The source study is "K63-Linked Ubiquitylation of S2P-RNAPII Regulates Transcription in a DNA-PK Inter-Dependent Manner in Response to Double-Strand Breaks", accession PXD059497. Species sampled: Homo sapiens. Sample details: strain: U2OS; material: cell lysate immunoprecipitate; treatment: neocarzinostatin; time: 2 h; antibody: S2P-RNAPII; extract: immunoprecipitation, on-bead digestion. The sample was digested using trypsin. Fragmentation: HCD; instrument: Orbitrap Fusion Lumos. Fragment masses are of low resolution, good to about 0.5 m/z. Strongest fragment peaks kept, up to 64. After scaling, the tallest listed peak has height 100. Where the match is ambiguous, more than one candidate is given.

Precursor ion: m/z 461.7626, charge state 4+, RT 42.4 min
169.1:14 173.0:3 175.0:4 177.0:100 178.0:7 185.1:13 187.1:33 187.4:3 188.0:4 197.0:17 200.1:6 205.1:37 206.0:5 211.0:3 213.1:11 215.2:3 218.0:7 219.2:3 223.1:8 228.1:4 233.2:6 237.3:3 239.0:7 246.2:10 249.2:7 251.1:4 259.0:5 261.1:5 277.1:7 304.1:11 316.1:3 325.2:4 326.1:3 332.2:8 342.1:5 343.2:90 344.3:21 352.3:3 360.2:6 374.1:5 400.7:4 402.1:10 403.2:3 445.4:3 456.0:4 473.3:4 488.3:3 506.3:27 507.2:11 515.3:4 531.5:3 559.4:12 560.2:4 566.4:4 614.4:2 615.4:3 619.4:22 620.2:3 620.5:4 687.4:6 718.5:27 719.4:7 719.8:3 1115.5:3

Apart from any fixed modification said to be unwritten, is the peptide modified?
No, there is none to report.

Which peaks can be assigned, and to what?
187.1 (a2); 197.0 (b2-H2O); 559.4 (y5); 332.2 (y3); 687.4 (y6); 200.1 (y2-H2O); 360.2 (b3-H2O); 560.2 (y5 M+1); 445.4 (y4); 1115.5 (y10); 215.2 (b2)

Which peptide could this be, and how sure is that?
1) TLYTHIVTDIKNINAK - firm

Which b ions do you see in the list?
b2.

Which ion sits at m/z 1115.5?
Peak at m/z 1115.5, assigned y10: the last 10 residues (VTDIKNINAK), charge 1+.